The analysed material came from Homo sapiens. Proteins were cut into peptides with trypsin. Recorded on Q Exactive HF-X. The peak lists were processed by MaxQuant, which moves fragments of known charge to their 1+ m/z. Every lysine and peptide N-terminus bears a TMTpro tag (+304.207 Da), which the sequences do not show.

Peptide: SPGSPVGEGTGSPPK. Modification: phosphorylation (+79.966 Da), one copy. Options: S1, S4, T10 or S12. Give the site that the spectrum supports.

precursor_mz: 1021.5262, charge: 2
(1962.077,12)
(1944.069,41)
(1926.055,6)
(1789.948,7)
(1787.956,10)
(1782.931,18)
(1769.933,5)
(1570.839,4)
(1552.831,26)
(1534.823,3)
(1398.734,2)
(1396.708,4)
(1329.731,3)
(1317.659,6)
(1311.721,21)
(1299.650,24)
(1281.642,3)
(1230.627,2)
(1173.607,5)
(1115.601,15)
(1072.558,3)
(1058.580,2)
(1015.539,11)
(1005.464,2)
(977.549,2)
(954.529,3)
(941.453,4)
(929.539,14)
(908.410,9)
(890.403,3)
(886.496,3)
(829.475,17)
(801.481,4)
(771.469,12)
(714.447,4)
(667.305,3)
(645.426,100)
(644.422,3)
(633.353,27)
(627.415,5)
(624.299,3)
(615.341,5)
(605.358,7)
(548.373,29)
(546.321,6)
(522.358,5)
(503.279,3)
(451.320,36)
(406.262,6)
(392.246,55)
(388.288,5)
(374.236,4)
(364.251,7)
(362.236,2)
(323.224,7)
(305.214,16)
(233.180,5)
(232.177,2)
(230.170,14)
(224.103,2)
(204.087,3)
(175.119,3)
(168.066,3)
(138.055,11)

Modification at S12 explains b10 at 1173.607 and b11 at 1230.627; modification at T10 does not. With the modification on S12 there is a fit to b4 at 633.353, b6 at 829.475 and b8 at 1015.539; with it on S4 there is not. Take b1 at 392.246, b4 at 633.353 and b6 at 829.475: this evidence fits S12 and not S1. SPGSPVGEGTGS(ph)PPK, with S12 as the site.

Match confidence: confident
Fragment matches:
645.426: y3
392.246: b1
451.320: y1
548.373: y2
633.353: b4
1552.831: y14-98
1299.650: b12-98
1311.721: y11-98
829.475: b6
305.214: whole tag
1115.601: y9-98
929.539: y7-98
771.469: y5-98
1015.539: b8
364.251: a1
605.358: a4
546.321: b3
1173.607: b10
627.415: y3-18
615.341: b4-18
1396.708: b13-98
714.447: y4-98
801.481: a6
886.496: b7
1072.558: b9
1230.627: b11
1058.580: y8-98